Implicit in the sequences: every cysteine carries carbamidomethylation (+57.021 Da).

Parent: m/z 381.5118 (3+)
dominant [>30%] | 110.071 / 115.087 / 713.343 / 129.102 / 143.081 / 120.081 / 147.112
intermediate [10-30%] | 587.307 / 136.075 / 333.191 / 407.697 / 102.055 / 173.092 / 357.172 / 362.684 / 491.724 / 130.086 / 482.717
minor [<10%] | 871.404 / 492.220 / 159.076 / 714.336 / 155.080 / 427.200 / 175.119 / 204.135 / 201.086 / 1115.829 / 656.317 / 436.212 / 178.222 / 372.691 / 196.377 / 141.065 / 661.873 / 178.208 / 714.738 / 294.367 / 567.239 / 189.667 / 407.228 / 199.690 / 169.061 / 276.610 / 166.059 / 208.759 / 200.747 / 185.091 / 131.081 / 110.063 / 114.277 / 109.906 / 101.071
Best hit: AAEGTGGEHWK (confidence 0.99)
Mods: none
Formula: C49H71N15O17
Precursor error: -1.5 ppm
Intensity explained: 67%
Backbone bonds with an ion: 7 of 10
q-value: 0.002
Stretches of unproven order: G7-H9
Marked peaks: immonium E (102.055), immonium H (110.071), a2 (115.087), y1-H2O (129.102), y1-NH3 (130.086), internal-GT-CO (131.081), internal-GT-H2O (141.065), b2 (143.081), y1 (147.112), internal-GT (159.076), internal-AE-CO (173.092), internal-AE (201.086), y2 (333.191), y6++ (357.172), y7++ (407.697), y8-H2O++ (427.200), y8++ (436.212), y9-H2O++ (491.724), y9-NH3++ (492.220), y5 (656.317), y6 (713.343), y6 iso1 (714.336), y8 (871.404)

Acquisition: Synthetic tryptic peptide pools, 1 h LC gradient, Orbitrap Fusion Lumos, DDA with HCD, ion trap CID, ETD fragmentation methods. Recorded for this sample: run type: standard; material: synthetic tryptic peptide pool. Fragment ions were generated by HCD. The peptides are synthetic standards.